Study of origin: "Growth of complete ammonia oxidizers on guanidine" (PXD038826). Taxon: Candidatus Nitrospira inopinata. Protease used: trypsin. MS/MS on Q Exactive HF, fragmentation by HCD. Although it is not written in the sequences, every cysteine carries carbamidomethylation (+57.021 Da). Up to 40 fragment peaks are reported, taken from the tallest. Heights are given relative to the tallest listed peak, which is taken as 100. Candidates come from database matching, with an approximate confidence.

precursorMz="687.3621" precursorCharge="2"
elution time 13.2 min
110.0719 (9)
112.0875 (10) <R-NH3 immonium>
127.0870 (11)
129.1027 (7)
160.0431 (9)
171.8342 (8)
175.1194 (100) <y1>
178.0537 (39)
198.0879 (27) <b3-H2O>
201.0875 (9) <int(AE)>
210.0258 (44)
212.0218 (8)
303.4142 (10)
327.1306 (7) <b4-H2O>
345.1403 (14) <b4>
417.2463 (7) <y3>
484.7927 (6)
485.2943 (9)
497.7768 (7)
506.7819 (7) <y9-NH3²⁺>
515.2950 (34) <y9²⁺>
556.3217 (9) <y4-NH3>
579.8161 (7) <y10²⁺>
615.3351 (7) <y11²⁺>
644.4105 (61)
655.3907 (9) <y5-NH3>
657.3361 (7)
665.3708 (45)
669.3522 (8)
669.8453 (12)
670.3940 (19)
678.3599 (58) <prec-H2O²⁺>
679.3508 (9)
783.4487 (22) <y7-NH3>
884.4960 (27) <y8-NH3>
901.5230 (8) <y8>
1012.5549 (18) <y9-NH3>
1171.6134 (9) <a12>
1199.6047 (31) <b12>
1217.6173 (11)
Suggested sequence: GSAEQTGAVRIER
Conf.: 99%
Mods: none; Chemical formula: C55H96N20O21; Calculated monoisotopic mass: 1372.7059 Da; Precursor error: +2.7 ppm; Explained intensity: 55%; Backbone bonds with an ion: 6 of 12